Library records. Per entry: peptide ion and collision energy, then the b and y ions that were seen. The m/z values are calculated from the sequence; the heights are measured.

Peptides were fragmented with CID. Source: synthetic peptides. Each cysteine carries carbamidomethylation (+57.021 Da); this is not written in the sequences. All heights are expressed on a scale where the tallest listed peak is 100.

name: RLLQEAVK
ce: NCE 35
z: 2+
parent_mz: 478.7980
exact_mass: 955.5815
msms:
  147.113: 14  # y1
  246.181: 11  # y2
  256.171: 1  # b4 2+
  317.218: 18  # y3
  320.692: 6  # b5 2+
  356.211: 7  # b6 2+
  383.277: 5  # b3
  446.261: 3  # y4
  511.335: 8  # b4
  640.378: 47  # b5
  687.404: 3  # y6
  711.415: 61  # b6
  800.488: 5  # y7
  810.483: 100  # b7

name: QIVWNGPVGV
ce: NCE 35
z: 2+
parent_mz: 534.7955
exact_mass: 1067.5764
msms:
  175.108: 28  # y2
  242.150: 6  # b2
  274.176: 8  # y3
  341.218: 45  # b3
  371.229: 11  # y4
  428.250: 36  # y5
  527.298: 30  # b4
  542.293: 13  # y6
  641.341: 21  # b5
  698.362: 6  # b6
  728.373: 57  # y7
  795.415: 6  # b7
  827.441: 13  # y8
  894.483: 100  # b8
  951.505: 13  # b9

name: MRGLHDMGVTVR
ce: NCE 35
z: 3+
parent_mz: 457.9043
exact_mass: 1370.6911
msms:
  175.119: 3  # y1
  274.187: 1  # y2
  288.149: 1  # b2
  298.160: 20  # b5 2+
  345.170: 2  # b3
  355.674: 100  # b6 2+
  375.235: 17  # y3
  421.194: 27  # b7 2+
  449.705: 19  # b8 2+
  474.303: 9  # y4
  499.239: 8  # b9 2+
  531.325: 55  # y5
  542.782: 2  # y10 2+
  549.763: 2  # b10 2+
  595.313: 7  # b5
  662.365: 25  # y6
  710.340: 5  # b6
  777.392: 17  # y7

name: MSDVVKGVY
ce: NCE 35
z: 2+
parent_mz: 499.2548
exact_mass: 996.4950
msms:
  182.081: 42  # y1
  219.080: 17  # b2
  281.150: 1  # y2
  334.107: 12  # b3
  338.171: 7  # y3
  408.718: 38  # b8 2+
  433.175: 20  # b4
  433.735: 4  # y8 2+
  466.266: 19  # y4
  532.244: 13  # b5
  565.334: 46  # y5
  660.339: 3  # b6
  664.403: 14  # y6
  717.360: 3  # b7
  779.430: 50  # y7
  816.428: 100  # b8
  866.462: 30  # y8

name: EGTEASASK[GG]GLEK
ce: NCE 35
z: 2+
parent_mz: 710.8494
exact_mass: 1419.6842
msms:
  276.155: 9  # y2
  288.119: 4  # b3
  389.239: 8  # y3
  417.162: 7  # b4
  423.738: 6  # y7 2+
  446.261: 51  # y4
  467.254: 3  # y8 2+
  488.199: 8  # b5
  502.772: 5  # y9 2+
  516.733: 1  # b10 2+
  567.293: 7  # y10 2+
  573.275: 2  # b11 2+
  575.231: 5  # b6
  617.817: 20  # y11 2+
  637.797: 9  # b12 2+
  646.268: 20  # b7
  688.399: 37  # y5
  733.300: 2  # b8
  775.431: 68  # y6
  846.468: 50  # y7
  933.500: 100  # y8
  975.438: 16  # b9
  1004.537: 53  # y9
  1032.459: 2  # b10
  1133.580: 6  # y10
  1145.543: 12  # b11
  1274.586: 10  # b12

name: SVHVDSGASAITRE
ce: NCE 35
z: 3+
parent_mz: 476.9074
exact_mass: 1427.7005
msms:
  148.060: 4  # y1
  187.108: 4  # b2
  203.108: 4  # y3 2+
  259.650: 14  # y4 2+
  295.169: 11  # y5 2+
  304.162: 14  # y2
  324.167: 18  # b3
  338.685: 29  # y6 2+
  341.661: 4  # b7 2+
  377.180: 11  # b8 2+
  402.714: 7  # y8 2+
  405.209: 75  # y3
  420.696: 32  # b9 2+
  456.215: 75  # b10 2+
  503.744: 29  # y10 2+
  512.757: 39  # b11 2+
  518.293: 100  # y4
  553.278: 7  # y11 2+
  563.280: 36  # b12 2+
  589.330: 18  # y5
  641.331: 96  # b13 2+
  676.362: 11  # y6
  753.353: 18  # b8
  840.385: 7  # b9
  911.422: 11  # b10

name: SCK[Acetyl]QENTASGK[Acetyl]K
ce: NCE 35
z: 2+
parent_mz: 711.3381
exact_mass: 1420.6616
msms:
  248.070: 7  # b2
  317.218: 10  # y2
  374.240: 29  # y3
  418.175: 31  # b3
  461.272: 100  # y4
  524.722: 2  # b9 2+
  532.309: 48  # y5
  546.234: 25  # b4
  587.807: 79  # y10 2+
  633.357: 42  # y6
  638.285: 4  # b11 2+
  667.822: 11  # y11 2+
  675.277: 27  # b5
  747.400: 52  # y7
  789.320: 17  # b6
  876.442: 60  # y8
  890.367: 20  # b7
  961.404: 27  # b8
  1004.501: 62  # y9
  1048.436: 16  # b9
  1105.458: 4  # b10
  1174.606: 38  # y10
  1275.563: 26  # b11